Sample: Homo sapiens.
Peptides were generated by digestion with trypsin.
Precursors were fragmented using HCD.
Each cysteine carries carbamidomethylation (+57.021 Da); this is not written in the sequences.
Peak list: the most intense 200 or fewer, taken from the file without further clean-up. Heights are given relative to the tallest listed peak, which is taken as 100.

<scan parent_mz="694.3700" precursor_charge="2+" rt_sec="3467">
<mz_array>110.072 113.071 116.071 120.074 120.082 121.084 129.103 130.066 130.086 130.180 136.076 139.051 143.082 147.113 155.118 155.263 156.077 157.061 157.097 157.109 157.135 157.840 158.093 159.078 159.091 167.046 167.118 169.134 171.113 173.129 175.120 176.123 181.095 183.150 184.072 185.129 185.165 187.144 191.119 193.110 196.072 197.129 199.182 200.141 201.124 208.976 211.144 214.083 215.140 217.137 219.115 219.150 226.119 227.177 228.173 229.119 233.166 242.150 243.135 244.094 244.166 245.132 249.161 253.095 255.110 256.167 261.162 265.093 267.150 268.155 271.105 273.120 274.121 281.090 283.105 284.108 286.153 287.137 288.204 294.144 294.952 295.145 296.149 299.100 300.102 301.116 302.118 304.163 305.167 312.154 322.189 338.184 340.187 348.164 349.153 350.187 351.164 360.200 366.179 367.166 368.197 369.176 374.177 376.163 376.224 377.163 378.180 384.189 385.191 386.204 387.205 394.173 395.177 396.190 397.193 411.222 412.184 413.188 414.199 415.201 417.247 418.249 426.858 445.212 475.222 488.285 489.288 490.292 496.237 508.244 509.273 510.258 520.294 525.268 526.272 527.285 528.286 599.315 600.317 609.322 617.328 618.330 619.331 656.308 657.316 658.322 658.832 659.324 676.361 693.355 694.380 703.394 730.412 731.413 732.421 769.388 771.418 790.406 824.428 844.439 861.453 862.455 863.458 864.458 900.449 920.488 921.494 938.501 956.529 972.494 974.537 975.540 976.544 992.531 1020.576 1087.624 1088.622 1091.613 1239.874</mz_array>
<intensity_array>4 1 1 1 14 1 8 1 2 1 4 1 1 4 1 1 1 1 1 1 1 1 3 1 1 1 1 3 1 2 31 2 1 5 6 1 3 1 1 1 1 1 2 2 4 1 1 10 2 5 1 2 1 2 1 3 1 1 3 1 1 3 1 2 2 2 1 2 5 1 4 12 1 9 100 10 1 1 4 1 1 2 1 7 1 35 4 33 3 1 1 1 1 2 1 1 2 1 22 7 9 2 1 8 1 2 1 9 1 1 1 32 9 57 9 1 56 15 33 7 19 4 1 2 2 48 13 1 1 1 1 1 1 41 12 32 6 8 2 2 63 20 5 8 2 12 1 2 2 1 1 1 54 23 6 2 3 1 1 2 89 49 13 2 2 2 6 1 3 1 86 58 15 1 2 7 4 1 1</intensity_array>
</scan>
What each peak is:
  175.120 y(1) +R
  304.163 y(2) +E
  417.247 y(3) +L
  488.285 y(4) +A
  617.328 y(5) +E
  730.412 y(6) +L
  861.453 y(7) +M
  974.537 y(8) +I
  1087.624 y(9) +I
  214.083 b(2) +(+42.01)-GN
  301.116 b(3) +S
  414.199 b(4) +I
  527.285 b(5) +I
  658.322 b(6) +M
  771.418 b(7) +L
  900.449 b(8) +E
  157.109 y(1)-H2O
  158.093 y(1)-NH3
  286.153 y(2)-H2O
  287.137 y(2)-NH3
  599.315 y(5)-H2O
  956.529 y(8)-H2O
  196.072 b(2)-H2O
  283.105 b(3)-H2O
  396.190 b(4)-H2O
  509.273 b(5)-H2O
  510.258 b(5)-NH3
  273.120 a(3)
  386.204 a(4)
  157.135 int. AL-CO
  173.129 int. SI-CO
  185.129 int. AL
  199.182 int. II-CO
  201.124 int. SI
  215.140 int. LE-CO
  217.137 int. IM-CO
  227.177 int. II
  243.135 int. LE
  245.132 int. IM
  374.177 int. MLE
  445.212 int. MLEA
  176.123 y(1) M+1
  274.121 a(3) M+1
  284.108 b(3)-H2O M+1
  302.118 b(3) M+1
  305.167 y(2) M+1
  397.193 b(4)-H2O M+1
  415.201 b(4) M+1
  418.249 y(3) M+1
  489.288 y(4) M+1
  490.292 y(4) M+2
  528.286 b(5) M+1
  600.317 y(5)-H2O M+1
  618.330 y(5) M+1
  619.331 y(5) M+2
  659.324 b(6) M+1
  731.413 y(6) M+1
  732.421 y(6) M+2
  862.455 y(7) M+1
  863.458 y(7) M+2
  864.458 y(7) M+3
  975.540 y(8) M+1
  976.544 y(8) M+2
  1088.622 y(9) M+1
Match: (+42.01)-GNSIIMLEALER
Estimated confidence: 0.99
Modified residues: acetylation on the N-terminus | Precursor mass error: +5.6 ppm | Cleavages seen: 10 of 11 | Order not shown by the fragments: G1-N2